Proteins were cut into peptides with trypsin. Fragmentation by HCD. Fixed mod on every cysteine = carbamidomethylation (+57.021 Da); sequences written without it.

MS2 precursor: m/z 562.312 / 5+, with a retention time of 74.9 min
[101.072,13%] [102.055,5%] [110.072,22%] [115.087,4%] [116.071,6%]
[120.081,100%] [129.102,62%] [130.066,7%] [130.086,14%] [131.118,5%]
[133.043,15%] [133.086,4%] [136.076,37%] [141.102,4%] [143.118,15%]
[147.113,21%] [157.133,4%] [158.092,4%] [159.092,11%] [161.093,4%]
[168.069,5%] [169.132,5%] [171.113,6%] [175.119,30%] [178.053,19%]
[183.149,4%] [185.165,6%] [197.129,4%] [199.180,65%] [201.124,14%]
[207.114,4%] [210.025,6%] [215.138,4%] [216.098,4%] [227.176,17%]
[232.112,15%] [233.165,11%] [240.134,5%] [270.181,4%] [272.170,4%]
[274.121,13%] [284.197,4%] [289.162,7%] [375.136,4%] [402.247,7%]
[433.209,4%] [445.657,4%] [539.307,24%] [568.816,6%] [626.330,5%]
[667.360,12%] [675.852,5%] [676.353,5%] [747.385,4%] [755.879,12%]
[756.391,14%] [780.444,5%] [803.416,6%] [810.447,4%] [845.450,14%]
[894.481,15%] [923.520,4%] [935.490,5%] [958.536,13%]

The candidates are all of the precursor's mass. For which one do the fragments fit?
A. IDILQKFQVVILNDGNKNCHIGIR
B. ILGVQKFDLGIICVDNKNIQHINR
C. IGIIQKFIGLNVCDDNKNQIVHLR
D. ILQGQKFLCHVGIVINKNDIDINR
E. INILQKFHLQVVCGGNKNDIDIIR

It is B, ILGVQKFDLGIICVDNKNIQHINR. b and y ions matched: 2 for A, 13 for B, 4 for C, 4 for D and 1 for E.

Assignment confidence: 0.99
Interpreted peaks:
101.072 → imm Q
110.072 → imm H
120.081 → imm F
133.043 → imm C(cam)
143.118 → internal LG-CO
158.092 → y1-NH3
171.113 → internal LG
175.119 → y1
199.180 → a2
227.176 → b2
270.181 → internal LGV
274.121 → internal IC
284.197 → b3
289.162 → y2
402.247 → y3
433.209 → internal FDLG
539.307 → y4
568.816 → y9^2
626.330 → y10^2
667.360 → y5
675.852 → y11^2
676.353 → y11^2 iso1
755.879 → y12^2
780.444 → y6
803.416 → y13-H2O^2
894.481 → y7